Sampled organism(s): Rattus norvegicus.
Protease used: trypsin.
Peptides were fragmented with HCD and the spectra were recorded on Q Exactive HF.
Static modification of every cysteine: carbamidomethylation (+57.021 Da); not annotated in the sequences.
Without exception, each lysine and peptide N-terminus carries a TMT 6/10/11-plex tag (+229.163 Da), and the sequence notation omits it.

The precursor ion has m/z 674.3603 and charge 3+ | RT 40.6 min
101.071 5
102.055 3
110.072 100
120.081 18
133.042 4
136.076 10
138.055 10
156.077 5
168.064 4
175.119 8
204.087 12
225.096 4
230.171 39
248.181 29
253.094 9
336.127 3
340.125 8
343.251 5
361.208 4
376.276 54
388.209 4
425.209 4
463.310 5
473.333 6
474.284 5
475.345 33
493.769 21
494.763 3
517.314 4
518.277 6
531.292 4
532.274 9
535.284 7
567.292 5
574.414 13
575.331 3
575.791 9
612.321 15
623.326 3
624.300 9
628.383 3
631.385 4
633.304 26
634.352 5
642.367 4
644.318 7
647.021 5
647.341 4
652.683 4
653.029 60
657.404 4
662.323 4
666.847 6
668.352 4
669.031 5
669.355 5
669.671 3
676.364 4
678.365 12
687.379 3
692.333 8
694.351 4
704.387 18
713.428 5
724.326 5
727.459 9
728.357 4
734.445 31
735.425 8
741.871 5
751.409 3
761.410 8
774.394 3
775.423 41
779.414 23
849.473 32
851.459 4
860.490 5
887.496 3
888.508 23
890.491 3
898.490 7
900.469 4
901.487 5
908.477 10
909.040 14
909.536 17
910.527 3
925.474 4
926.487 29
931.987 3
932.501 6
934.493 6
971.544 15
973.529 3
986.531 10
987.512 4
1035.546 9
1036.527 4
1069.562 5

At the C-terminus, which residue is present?
Lysine, K.

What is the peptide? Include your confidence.
MLTEAIM[Oxidation]HDCVVK
Confidence: 0.99

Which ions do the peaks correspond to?
102.055 immonium E, 110.072 immonium H, 133.042 immonium C(cam), 230.171 whole tag, 361.208 b1, 376.276 y1, 475.345 y2, 493.769 y6(2+), 535.284 y7-CH4SO(2+), 567.292 y7(2+), 574.414 y3, 644.318 b9(2+), 653.029 precursor-CH4SO(3+), 668.352 precursor-H2O(3+), 704.387 b4, 734.445 y4, 774.394 y11(2+), 775.423 b5, 849.473 y5, 888.508 b6, 971.544 b7-CH4SO, 986.531 y6, 1035.546 b7, 1069.562 y7-CH4SO